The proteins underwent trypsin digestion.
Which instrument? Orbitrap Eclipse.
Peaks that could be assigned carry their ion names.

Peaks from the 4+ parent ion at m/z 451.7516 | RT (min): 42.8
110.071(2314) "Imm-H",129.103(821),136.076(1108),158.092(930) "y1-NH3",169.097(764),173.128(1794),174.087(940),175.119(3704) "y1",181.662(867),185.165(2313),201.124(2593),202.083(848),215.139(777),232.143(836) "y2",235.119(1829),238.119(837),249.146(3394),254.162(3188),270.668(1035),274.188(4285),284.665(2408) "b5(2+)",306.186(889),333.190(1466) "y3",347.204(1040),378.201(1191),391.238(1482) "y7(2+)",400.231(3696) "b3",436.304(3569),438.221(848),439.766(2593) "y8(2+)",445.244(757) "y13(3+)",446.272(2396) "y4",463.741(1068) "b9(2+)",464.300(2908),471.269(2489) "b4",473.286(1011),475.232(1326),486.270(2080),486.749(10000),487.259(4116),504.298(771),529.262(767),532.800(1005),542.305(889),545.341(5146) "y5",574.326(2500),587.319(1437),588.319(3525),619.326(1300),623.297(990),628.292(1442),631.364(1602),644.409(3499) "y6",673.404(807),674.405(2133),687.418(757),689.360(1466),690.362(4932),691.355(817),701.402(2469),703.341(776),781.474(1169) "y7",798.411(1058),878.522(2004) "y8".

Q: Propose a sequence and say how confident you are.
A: RKDAPAEGTPHVVLTGR, probability 99%

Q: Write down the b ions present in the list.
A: b3, b4, b5 and b9.

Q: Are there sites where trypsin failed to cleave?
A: missed=2; after R1 and K2.

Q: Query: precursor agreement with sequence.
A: The m/z calculates to 451.7511, so the error is +1.2 ppm.

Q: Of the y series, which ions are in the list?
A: y1, y2, y3, y4, y5, y6, y7, y8 and y13.